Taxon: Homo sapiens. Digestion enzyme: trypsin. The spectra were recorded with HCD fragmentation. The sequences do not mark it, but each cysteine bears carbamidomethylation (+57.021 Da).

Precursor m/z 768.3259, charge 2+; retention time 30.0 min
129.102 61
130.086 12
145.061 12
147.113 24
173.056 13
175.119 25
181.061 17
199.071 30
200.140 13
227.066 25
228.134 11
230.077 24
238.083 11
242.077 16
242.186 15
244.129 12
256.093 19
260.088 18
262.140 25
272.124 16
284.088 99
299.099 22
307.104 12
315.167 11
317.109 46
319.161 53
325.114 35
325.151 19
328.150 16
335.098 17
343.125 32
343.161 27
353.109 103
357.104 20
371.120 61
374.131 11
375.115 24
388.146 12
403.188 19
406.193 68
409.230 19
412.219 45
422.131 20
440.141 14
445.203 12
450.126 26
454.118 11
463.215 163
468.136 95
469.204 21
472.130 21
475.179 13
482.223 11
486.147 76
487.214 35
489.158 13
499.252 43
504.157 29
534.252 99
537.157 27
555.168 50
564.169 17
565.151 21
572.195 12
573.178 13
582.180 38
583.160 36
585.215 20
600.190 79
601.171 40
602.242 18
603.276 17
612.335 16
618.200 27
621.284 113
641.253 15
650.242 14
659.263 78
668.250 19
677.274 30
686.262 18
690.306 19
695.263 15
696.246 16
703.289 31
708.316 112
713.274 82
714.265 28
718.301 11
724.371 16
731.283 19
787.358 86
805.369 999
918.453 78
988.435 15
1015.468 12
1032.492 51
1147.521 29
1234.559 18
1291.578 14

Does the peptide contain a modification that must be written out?
Reportable modification: yes; deamidation on N2.

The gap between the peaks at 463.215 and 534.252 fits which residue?
The residue matching the gap of 71.037 is alanine (A), residue mass 71.037.

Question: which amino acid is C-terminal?
Lysine (K)

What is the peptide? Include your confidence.
EN[Deamidated]GSDNLPSSAGSGDK
ID confidence: 0.99

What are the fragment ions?
y(9) (805.369) | y(5) (463.215) | y(7) (621.284) | y(8) (708.316) | b(3)-H2O (284.088) | y(6) (534.252) | y(9)-H2O (787.358) | b(7)-H2O (713.274) | b(6)-H2O (600.190) | y(10) (918.453) | b(5)-H2O (486.147) | y(4) (406.193) | y(1)-H2O (129.102) | b(4)-H2O (371.120) | y(3) (319.161) | y(11) (1032.492) | internal SDN (317.109) | internal NLPS (412.219) | b(6)-NH3 (601.171) | internal PSSAGS (487.214) | a(7) (703.289) | b(5) (504.157) | y(12) (1147.521) | internal DNL (343.161) | b(6) (618.200) | b(2)-H2O (227.066) | y(2) (262.140) | internal N[Deamidated]GSD (375.115) | internal DN (230.077) | y(1) (147.113) | internal SDN-H2O (299.099) | y(9)++ (403.188) | b(7) (731.283) | y(8)-H2O (690.306) | y(13) (1234.559) | internal N[Deamidated]GS (260.088) | y(7)-H2O (603.276) | internal PSS (272.124) | internal N[Deamidated]GS-H2O (242.077) | y(14) (1291.578) | internal NL-CO (200.140) | internal N[Deamidated]G (173.056) | y(2)-H2O (244.129) | y(5)-H2O (445.203) | internal GS (145.061) | y(1)-NH3 (130.086) | y(11)-NH3 (1015.468) | internal NL (228.134) | internal GSDN (374.131)

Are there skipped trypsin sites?
None present.

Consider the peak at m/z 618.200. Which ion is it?
m/z 618.200 is due to b(6), that is, the first 6 residues (ENGSDN), charge 1+.

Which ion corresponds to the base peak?
The peak at m/z 805.369 belongs to y(9), i.e. the last 9 residues (PSSAGSGDK), charge 1+.